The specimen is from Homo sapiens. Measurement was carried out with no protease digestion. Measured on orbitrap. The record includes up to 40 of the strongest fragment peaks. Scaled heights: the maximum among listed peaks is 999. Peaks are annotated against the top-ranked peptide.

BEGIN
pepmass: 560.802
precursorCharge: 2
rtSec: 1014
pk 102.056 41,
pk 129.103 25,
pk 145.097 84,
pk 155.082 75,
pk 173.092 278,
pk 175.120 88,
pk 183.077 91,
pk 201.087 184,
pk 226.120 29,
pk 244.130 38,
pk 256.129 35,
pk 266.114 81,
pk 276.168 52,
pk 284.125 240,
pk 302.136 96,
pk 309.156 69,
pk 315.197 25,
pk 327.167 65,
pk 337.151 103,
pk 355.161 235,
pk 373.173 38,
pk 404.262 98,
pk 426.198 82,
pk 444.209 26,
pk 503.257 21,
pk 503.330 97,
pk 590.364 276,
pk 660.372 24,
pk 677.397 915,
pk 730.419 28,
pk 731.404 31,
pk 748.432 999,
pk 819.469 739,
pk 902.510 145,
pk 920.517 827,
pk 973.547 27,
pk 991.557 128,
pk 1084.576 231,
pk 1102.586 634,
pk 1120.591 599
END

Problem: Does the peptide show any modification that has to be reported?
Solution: No reportable modification.

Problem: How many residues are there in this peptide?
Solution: Length: 11 residues.

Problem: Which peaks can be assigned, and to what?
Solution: y1 +R 175.120, y2 +T 276.168, y3 +K 404.262, y4 +V 503.330, y5 +S 590.364, y6 +S 677.397, y7 +A 748.432, y8 +A 819.469, y9 +T 920.517, y10 +A 991.557, b2 +EA 201.087, b3 +T 302.136, b4 +A 373.173, b5 +A 444.209, y6-NH3 660.372, y7-H2O 730.419, y7-NH3 731.404, y9-H2O 902.510, y10-H2O 973.547, b2-H2O 183.077, b3-H2O 284.125, b4-H2O 355.161, b5-H2O 426.198, a1 102.056, a2 173.092, precursor 1120.591, int. ATA-H2O 226.120, int. ATA 244.130

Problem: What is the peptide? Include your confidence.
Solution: EATAASSVKTR
Estimated probability: 99%
Runners-up: nothing close

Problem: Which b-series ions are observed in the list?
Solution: b2, b3, b4 and b5.

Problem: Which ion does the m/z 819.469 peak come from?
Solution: Assignment for m/z 819.469: y8, i.e. the last 8 residues (AASSVKTR), charge 1+.

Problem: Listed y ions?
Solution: y1, y2, y3, y4, y5, y6, y7, y8, y9 and y10.

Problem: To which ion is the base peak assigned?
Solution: m/z 748.432, ion y7, the last 7 residues (ASSVKTR), charge 1+.